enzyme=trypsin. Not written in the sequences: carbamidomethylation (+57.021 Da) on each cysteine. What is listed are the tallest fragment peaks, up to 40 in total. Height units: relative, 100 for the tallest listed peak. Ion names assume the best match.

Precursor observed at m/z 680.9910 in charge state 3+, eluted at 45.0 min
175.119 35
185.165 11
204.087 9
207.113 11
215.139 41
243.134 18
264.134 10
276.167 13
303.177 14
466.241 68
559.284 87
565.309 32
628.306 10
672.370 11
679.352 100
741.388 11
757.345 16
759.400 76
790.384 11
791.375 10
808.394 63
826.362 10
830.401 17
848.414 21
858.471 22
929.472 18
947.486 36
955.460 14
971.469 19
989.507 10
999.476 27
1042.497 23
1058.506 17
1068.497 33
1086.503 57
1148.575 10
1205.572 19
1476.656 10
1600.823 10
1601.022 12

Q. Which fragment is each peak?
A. 175.12 y1; 215.14 a2; 243.13 b2; 303.18 y2; 466.24 y3; 565.31 y4; 679.35 y5; 741.39 b6; 790.38 y6-H2O; 791.38 y6-NH3; 808.39 y6; 955.46 y7; 999.48 b8; 1042.50 y8; 1058.51 a9; 1068.50 b9-H2O; 1086.50 b9; 1476.66 b12

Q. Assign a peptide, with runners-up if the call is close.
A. LENLRDEESFENVYQR (confidence 99%)

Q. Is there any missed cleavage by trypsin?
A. Yes, 1: after R5.

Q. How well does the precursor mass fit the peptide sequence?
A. With a calculated m/z of 680.9922, the error comes to -1.8 ppm.

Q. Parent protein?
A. ZU5 domain-containing protein (A0A5K4FFN6), residues 2161 to 2176; the same sequence is also encoded elsewhere (other genes: 2).